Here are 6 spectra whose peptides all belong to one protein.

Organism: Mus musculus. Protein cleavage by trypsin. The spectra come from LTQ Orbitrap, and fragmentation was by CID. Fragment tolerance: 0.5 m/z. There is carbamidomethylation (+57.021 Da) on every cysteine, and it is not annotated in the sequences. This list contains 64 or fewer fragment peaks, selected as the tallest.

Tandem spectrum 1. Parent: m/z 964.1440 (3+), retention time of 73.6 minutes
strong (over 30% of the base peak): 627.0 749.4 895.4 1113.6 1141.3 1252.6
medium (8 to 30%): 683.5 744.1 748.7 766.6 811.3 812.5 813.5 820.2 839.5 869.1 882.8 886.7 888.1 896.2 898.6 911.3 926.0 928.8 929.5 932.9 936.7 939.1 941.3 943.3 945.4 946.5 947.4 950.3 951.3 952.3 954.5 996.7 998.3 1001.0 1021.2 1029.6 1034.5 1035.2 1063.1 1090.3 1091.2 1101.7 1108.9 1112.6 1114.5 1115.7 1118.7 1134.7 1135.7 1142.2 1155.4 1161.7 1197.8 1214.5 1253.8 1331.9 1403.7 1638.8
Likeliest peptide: DNGPLITLADEKEELPNSSTPFLFDK - 90%
Fragment matches:
mz,ion
766.6,y6
954.5,y8
1155.4,y10
1252.6,y11
627.0,y11^2+
941.3,y16^2+
1034.5,y18^2+
1141.3,y20^2+
1197.8,y21^2+
888.1,y24^3+
895.4,b9
1638.8,b15
820.2,b15^2+
1063.1,b20^2+
749.4,y6-NH3
683.5,y12^2+ or a7
896.2,b9 M+1
1253.8,y11 M+1

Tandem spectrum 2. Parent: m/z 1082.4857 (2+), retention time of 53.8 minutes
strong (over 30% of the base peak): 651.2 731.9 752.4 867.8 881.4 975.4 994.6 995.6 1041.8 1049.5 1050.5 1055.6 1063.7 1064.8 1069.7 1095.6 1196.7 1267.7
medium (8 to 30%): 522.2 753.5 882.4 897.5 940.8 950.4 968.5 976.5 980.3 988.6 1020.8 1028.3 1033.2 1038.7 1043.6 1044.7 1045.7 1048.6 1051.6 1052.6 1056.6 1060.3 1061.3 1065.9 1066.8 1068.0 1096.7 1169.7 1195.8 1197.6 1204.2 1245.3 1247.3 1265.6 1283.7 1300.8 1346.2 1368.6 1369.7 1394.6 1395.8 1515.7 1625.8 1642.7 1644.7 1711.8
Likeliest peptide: GLDYAEM(+15.99)TATTLETESSNSK - 99%
Fragment matches:
mz,ion
752.4,y7
881.4,y8
994.6,y9
1095.6,y10
1196.7,y11
1267.7,y12
1368.6,y13
1515.7,y14
1644.7,y15
897.5,b8
968.5,b9
1069.7,b10
1283.7,b12
1642.7,b15
950.4,b9-H2O
1265.6,b12-H2O
1394.6,b13-H2O
1711.8,b16-H2O
882.4,y8 M+1
995.6,y9 M+1
1096.7,y10 M+1
1197.6,y11 M+1
1369.7,y13 M+1

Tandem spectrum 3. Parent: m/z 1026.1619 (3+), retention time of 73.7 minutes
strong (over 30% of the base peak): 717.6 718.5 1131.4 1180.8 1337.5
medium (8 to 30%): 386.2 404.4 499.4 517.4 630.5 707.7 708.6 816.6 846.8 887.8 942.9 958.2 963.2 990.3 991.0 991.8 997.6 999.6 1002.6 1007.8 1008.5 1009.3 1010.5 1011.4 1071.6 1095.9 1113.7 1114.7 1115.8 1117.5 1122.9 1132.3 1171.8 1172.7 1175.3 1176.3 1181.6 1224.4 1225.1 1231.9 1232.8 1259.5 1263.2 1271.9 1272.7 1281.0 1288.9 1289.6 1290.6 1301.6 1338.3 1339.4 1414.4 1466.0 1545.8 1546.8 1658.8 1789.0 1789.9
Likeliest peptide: SQAIVNQNSETELMLEGDDDAVSLLQEK - 99%
Fragment matches:
mz,ion
404.4,y3
517.4,y4
630.5,y5
717.6,y6
816.6,y7
1002.6,y9
499.4,b5
1071.6,b10
1172.7,b11
1301.6,b12
1545.8,b14
1095.9,b20^2+
1131.4,b21^2+
1180.8,b22^2+
1224.4,b23^2+
1337.5,b25^2+
1466.0,b27^2+
1171.8,b22-H2O^2+
1271.9,b24-H2O^2+
1232.8,y11 or y22^2+
1281.0,b24^2+ or y23-H2O^2+
1289.6,y12 or y23^2+
718.5,y6 M+1
1546.8,b14 M+1

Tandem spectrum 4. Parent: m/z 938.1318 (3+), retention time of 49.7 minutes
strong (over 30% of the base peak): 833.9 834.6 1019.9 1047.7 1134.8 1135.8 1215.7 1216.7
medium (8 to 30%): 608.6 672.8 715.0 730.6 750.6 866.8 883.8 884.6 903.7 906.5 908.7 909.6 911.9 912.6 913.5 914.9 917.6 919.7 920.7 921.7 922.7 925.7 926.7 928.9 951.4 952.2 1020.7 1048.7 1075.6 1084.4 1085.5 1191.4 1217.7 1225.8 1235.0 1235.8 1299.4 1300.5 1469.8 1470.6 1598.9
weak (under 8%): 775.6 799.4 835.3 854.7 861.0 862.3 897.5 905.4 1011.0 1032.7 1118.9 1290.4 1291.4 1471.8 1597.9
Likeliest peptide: SQESLTEHPSEMLKPAPSISSISQTK - 90%
Fragment matches:
mz,ion
750.6,y7
1047.7,y10
1215.7,y12
608.6,y12^2+
672.8,y13^2+
951.4,y18^2+
1019.9,y19^2+
1084.4,y20^2+
1134.8,y21^2+
1191.4,y22^2+
1235.0,y23^2+
1299.4,y24^2+
866.8,y24^3+
775.6,b7
912.6,b8
1469.8,b13
1597.9,b14
799.4,b14^2+
883.8,b16^2+
1290.4,y24-H2O^2+
1225.8,b11 or y23-H2O^2+
913.5,b8 M+1
1048.7,y10 M+1
1216.7,y12 M+1
1470.6,b13 M+1

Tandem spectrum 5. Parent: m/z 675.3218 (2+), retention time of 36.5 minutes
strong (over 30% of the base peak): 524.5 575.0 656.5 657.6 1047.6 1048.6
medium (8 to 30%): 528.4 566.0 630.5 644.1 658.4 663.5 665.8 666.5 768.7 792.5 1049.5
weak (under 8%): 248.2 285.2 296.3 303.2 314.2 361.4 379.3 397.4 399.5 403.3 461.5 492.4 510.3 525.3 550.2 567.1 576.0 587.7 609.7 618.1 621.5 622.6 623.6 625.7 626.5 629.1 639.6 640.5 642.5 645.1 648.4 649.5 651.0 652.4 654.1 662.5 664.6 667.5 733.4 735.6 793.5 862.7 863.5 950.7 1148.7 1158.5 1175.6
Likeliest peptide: NSTPSAELM(+15.99)EVR - 99%
Fragment matches:
mz,ion
403.3,y3
550.2,y4
663.5,y5
792.5,y6
863.5,y7
950.7,y8
1047.6,y9
524.5,y9^2+
1148.7,y10
575.0,y10^2+
303.2,b3
1175.6,b11
566.0,y10-H2O^2+
285.2,b3-H2O
1158.5,b11-NH3
666.5,precursor-H2O^2+
664.6,y5 M+1
793.5,y6 M+1
1048.6,y9 M+1

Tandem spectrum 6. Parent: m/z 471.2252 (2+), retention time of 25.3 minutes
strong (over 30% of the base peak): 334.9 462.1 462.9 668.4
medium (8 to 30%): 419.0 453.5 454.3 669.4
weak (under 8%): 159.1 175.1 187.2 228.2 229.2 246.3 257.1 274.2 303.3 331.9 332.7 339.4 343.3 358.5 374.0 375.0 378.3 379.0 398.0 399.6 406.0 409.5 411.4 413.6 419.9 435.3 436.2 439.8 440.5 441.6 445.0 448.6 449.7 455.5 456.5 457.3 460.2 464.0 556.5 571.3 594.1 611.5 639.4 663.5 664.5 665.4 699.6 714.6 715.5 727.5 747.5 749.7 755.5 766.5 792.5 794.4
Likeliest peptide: WSPMHQR - 99%
Fragment matches:
mz,ion
175.1,y1
303.3,y2
440.5,y3
571.3,y4
668.4,y5
334.9,y5^2+
378.3,y6^2+
274.2,b2
246.3,a2
462.1,precursor-H2O^2+
669.4,y5 M+1

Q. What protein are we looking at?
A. Neurobeachin (Nbea, Q9EPN1).